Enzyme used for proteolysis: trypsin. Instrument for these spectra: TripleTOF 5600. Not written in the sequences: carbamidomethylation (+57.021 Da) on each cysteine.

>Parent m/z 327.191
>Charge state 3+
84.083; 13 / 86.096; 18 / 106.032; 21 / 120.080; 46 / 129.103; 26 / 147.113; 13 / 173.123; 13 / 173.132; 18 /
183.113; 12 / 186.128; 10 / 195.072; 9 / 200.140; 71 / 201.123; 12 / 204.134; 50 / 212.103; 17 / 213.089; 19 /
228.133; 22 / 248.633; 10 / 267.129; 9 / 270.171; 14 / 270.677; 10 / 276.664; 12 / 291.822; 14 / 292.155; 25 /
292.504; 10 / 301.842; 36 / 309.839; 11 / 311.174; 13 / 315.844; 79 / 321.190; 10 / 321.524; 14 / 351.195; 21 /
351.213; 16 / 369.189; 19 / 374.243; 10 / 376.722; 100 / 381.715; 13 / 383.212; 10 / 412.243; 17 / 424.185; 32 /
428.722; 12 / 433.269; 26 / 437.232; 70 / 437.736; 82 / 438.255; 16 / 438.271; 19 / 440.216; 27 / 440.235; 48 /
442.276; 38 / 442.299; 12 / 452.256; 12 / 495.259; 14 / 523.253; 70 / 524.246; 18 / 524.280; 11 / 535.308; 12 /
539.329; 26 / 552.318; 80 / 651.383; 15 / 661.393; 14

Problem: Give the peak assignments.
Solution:
147.113 → y1 +K
438.271 → y3 +YK
552.318 → y4 +N
276.664 → y4(2+)
651.383 → y5 +V
376.722 → y6(2+) +T
433.269 → y7(2+) +L
228.133 → b2 +NL
129.103 → y1-H2O
311.174 → b3-H2O
524.280 → b5-H2O
200.140 → a2
321.190 → p-H2O(3+)
86.096 → immonium L/I

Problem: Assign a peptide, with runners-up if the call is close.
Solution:
1) NLTVNYKK [confident, 99%]